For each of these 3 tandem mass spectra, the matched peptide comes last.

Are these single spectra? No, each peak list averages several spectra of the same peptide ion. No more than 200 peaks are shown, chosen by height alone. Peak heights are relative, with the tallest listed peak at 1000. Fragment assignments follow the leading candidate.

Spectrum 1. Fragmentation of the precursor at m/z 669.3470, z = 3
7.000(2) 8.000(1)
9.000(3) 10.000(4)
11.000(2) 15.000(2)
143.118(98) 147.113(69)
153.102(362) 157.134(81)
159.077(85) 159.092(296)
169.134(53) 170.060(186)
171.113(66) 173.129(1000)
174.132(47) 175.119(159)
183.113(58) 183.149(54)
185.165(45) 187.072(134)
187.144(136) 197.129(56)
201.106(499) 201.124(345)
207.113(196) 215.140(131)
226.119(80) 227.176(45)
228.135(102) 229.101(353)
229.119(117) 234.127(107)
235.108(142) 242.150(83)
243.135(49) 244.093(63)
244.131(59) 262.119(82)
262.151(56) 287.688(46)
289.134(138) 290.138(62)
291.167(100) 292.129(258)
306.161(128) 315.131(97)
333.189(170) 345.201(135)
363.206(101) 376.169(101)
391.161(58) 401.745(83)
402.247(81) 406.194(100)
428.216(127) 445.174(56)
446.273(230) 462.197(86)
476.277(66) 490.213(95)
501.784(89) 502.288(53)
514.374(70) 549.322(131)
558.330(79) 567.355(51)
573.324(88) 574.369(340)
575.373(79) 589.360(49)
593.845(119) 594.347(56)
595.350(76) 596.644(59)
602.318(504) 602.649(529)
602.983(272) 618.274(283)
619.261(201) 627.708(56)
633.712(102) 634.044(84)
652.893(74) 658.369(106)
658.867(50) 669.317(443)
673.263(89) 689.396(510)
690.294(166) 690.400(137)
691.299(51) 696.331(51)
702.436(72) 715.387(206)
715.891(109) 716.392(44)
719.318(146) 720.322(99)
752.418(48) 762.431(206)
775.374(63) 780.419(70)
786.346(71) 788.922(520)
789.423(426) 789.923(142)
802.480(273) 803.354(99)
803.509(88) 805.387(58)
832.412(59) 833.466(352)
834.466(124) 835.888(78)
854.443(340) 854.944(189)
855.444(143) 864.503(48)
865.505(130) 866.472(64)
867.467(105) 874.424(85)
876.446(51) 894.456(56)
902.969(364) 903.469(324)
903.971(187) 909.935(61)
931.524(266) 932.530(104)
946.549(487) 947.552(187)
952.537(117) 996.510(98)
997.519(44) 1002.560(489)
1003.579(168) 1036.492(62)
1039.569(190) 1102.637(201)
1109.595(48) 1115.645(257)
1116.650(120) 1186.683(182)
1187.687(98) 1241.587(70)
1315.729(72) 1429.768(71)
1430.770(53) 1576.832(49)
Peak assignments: y(1) +R 175.119 | y(2) +S 262.151 | y(3) +A 333.189 | y(4) +I 446.273 | y(5) +K 574.369 | y(5)^2+ 287.688 | y(6) +N[+0.9840] 689.396 | y(6)^2+ 345.201 | y(7) +L 802.480 | y(7)^2+ 401.745 | y(8) +E 931.524 | y(9) +A 1002.560 | y(9)^2+ 501.784 | y(10) +L 1115.645 | y(10)^2+ 558.330 | y(11) +A 1186.683 | y(11)^2+ 593.845 | y(12) +E 1315.729 | y(12)^2+ 658.369 | y(16)^3+ 602.649 | b(2) +TV 201.124 | y(10)-18^2+ 549.322 | y(16)-18^2+ 894.456 | b(2)-18 183.113 | a(2) 173.129 | PMF internal 376.169 | a(2) iso1 174.132 | y(7)^2+ iso1 402.247 | y(9)^2+ iso1 502.288 | y(5) iso1 575.373 | y(11)^2+ iso1 594.347 | y(16)^3+ iso1 602.983 | y(12)^2+ iso1 658.867 | y(6) iso1 690.400 | y(8) iso1 932.530 | y(9) iso1 1003.579 | y(10) iso1 1116.650 | y(11) iso1 1187.687
Leading candidate: TVPMFN[+0.9840]EALAELN[+0.9840]KIASR (99%)
Modifications: deamidation on N6 and deamidation on N13 | Taxon: Escherichia coli | Residues whose order the peaks leave open: T1-V2, P3-N6

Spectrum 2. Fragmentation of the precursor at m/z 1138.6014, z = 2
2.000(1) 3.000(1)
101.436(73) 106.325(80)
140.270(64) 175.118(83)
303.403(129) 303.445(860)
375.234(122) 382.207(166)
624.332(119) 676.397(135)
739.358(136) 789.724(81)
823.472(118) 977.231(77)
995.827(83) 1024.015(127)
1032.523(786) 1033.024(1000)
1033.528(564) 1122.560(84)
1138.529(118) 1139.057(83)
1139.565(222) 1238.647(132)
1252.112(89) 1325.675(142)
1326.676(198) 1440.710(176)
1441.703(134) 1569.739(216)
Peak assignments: y(1) +R 175.118 | y(3) +SL 375.234 | y(6) +STI 676.397 | y(7) +F 823.472 | y(11) 1238.647 | y(12) +S 1325.675 | y(13) +N[+0.9840] 1440.710 | y(14) +E 1569.739 | y(19)^2+ 1032.523 | y(19)-17^2+ 1024.015 | PGLN internal 382.207 | PGLNIE internal 624.332 | y(19)^2+ iso1 1033.024 | y(19)^2+ iso2 1033.528 | y(12) iso1 1326.676 | y(13) iso1 1441.703
Leading candidate: VLPGLNIEN[+0.9840]SGNMLFSTISLR (85%)
Modifications: deamidation on N9 | Residues whose order the peaks leave open: V1-L2, P3-I7, G11-L14, S16-I18, S19-L20

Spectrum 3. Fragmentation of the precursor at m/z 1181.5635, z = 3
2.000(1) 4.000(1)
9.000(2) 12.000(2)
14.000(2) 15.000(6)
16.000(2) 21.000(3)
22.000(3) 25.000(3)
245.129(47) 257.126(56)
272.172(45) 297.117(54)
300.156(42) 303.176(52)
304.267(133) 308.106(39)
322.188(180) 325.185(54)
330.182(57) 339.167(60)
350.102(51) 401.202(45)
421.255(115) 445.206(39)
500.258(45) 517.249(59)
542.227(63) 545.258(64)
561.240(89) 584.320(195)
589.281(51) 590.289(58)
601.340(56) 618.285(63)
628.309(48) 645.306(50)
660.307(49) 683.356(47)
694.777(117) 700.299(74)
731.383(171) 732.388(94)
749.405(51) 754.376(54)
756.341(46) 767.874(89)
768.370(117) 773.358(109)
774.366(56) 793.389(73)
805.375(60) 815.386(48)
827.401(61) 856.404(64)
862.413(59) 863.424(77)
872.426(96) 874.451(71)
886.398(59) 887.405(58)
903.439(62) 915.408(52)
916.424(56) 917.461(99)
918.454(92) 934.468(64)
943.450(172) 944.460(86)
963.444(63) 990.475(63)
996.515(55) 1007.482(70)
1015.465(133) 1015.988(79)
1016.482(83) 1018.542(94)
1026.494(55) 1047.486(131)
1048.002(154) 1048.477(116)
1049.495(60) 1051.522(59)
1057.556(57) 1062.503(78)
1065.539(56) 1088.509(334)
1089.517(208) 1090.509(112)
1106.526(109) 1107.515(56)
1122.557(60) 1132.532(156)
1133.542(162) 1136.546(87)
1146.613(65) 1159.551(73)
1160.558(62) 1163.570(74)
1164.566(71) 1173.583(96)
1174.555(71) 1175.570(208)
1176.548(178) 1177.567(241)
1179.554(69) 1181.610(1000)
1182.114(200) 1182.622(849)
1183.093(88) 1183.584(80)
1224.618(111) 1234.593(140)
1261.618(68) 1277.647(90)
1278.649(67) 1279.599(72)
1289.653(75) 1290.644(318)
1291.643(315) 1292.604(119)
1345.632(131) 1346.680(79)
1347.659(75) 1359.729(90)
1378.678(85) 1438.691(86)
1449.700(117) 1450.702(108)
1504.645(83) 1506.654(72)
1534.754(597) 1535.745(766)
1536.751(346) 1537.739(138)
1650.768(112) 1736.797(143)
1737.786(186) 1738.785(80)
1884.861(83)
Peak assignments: y(2) +FR 322.188 | y(3) +V 421.255 | y(4) +Y 584.320 | y(5) +F 731.383 | y(6) +W 917.461 | y(7) +T 1018.542 | y(8) +N[+0.9840] 1133.542 | y(9) +T 1234.593 | y(11) +FG 1438.691 | y(12) +P 1535.745 | y(12)^2+ 768.370 | y(13) +D 1650.768 | y(14) +S 1737.786 | y(15) +M[+15.9949] 1884.861 | y(17)^2+ +PL 1048.002 | y(25)^2+ 1449.700 | b(5) 517.249 | b(6) +Q 645.306 | b(7) +Q 773.358 | b(8) +V 872.426 | b(9) +A 943.450 | b(10) +Y 1106.526 | b(11) +A 1177.567 | b(12) +L 1290.644 | b(13) +G 1347.659 | y(16)-18^2+ 990.475 | y(17)-64^2+ 1015.988 | y(20)-18^2+ 1174.555 | b(7)-17 756.341 | b(10)-18 1088.509 | b(11)-18 1159.551 | prec-18^3+ 1175.570 | PF internal 245.129 | QQ internal 257.126 | M[+15.9949]SD internal 350.102 | PLM[+15.9949]S internal 445.206 | y(5) iso1 732.388 | b(7) iso1 774.366 | y(6) iso1 918.454 | b(9) iso1 944.460 | y(17)-64^2+ iso1 1016.482 | b(10)-18 iso1 1089.517 | b(10)-18 iso2 1090.509 | b(10) iso1 1107.515 | b(11)-18 iso1 1160.558 | b(12) iso1 1291.643 | y(12) iso1 1536.751 | y(12) iso2 1537.739 | y(14) iso1 1738.785
Leading candidate: VGMTQQQVAYALGTPLM[+15.9949]SDPFGTN[+0.9840]TWFYVFR (99%)
Modifications: oxidation on M17 and deamidation on N24 | Taxon: Escherichia coli | Residues whose order the peaks leave open: V1-Q5, P15-L16, F21-G22, F30-R31

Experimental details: Sample source (organism): Escherichia coli. Acquired with HCD fragmentation.